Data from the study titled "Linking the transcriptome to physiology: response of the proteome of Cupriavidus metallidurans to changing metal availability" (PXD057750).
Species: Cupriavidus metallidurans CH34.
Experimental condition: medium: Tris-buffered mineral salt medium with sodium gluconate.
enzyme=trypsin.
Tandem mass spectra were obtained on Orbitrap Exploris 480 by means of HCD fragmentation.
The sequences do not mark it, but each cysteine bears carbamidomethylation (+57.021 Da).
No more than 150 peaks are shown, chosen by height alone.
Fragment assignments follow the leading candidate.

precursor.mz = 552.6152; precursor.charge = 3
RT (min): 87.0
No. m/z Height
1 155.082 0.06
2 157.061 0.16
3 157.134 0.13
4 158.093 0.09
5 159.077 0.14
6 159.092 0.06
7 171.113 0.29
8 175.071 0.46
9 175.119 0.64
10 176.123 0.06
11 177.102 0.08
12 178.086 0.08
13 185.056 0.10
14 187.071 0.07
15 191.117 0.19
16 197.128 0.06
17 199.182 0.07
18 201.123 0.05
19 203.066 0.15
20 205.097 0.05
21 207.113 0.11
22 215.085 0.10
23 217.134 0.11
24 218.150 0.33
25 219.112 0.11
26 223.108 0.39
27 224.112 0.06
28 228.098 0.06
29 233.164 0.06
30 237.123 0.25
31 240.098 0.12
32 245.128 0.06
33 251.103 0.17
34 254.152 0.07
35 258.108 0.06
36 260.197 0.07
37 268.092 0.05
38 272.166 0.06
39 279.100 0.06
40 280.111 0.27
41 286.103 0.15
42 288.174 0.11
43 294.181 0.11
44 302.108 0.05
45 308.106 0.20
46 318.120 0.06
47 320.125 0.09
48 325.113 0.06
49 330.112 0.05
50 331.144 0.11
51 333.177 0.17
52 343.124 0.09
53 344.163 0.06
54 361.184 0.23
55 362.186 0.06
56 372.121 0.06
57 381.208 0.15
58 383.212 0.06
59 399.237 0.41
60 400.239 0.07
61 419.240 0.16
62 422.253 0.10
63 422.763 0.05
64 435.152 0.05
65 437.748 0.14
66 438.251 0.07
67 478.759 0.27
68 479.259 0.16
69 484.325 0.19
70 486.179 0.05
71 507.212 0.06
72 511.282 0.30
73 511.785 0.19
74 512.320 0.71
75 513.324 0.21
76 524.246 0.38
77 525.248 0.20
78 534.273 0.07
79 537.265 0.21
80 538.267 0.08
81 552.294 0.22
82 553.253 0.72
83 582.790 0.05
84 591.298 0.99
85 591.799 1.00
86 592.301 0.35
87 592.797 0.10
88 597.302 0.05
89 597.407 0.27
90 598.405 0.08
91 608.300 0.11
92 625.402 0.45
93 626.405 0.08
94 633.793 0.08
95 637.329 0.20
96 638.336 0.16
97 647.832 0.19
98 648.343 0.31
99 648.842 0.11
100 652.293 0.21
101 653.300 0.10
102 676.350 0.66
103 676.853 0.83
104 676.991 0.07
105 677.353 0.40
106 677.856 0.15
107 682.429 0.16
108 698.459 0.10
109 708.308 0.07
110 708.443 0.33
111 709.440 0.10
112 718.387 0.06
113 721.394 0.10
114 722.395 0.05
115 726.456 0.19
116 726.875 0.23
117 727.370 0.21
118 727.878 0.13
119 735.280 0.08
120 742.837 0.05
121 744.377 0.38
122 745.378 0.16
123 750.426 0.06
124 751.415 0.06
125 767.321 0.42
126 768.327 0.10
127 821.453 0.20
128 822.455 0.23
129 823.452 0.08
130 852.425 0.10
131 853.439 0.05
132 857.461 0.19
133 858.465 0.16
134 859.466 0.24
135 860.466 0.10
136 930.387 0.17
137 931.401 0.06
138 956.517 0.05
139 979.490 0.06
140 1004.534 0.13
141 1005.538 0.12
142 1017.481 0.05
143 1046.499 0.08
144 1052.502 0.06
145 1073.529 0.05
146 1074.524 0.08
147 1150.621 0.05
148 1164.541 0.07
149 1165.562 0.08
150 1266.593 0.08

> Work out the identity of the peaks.
218.150: y2; 333.177: y3; 537.265: y5; 652.293: y6; 767.321: y7; 930.387: y8; 399.237: b3; 512.320: b4; 625.402: b5; 726.456: b6; 1004.534: b8; 201.123: y2-NH3; 507.212: y9-H2O++; 191.117: b3-H2O++; 708.443: b6-H2O; 484.325: a4; 597.407: a5; 698.459: a6; 320.125: internal DGF; 435.152: internal DDGF; 400.239: b3 M+1; 513.324: b4 M+1; 538.267: y5 M+1; 598.405: a5 M+1; 626.405: b5 M+1; 653.300: y6 M+1; 709.440: b6-H2O M+1; 768.327: y7 M+1; 1005.538: b8 M+1

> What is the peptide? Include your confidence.
RIELLTYDDGFDAK (near certain)